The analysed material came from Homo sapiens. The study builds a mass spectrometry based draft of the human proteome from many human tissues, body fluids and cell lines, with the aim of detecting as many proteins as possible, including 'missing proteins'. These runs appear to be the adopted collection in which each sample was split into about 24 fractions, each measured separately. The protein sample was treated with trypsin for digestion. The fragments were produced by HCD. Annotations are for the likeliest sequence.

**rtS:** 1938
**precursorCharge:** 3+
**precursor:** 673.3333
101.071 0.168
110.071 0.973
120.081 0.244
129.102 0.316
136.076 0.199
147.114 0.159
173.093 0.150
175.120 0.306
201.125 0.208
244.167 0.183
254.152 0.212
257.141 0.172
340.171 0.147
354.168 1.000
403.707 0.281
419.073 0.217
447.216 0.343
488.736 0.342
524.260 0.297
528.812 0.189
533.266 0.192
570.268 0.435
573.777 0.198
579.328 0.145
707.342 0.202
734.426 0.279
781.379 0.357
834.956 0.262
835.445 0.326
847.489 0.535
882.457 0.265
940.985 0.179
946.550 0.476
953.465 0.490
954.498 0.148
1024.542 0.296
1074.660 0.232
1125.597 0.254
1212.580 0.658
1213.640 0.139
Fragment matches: y1 = 175.120, y5 = 579.328, y7 = 781.379, y9 = 953.465, y12 = 1212.580, b5 = 570.268, b6^2 = 354.168, b7^2 = 403.707, b8^2 = 447.216, b10^2 = 533.266, b9-H2O^2 = 488.736, b10-H2O^2 = 524.260, a2 = 257.141, internal TA = 173.093, imm(H) = 110.071, imm(F) = 120.081
Sequence: HFDVAHVSTAATSN[+0.9840]FSAVR
Assignment confidence: 90%
Modifications: deamidation on N14
Molecular formula: C88H132N26O29
Theoretical neutral mass: 2016.9654 Da
Precursor error: +6.3 ppm
Cleavages seen: 8 of 18
Protein match: Thyroglobulin (TG, P01266)
Residues: 2109-2127
Order not fixed by the main ion series: H1-A5, T9-A10, A11-T12, S13-N14, F15-V18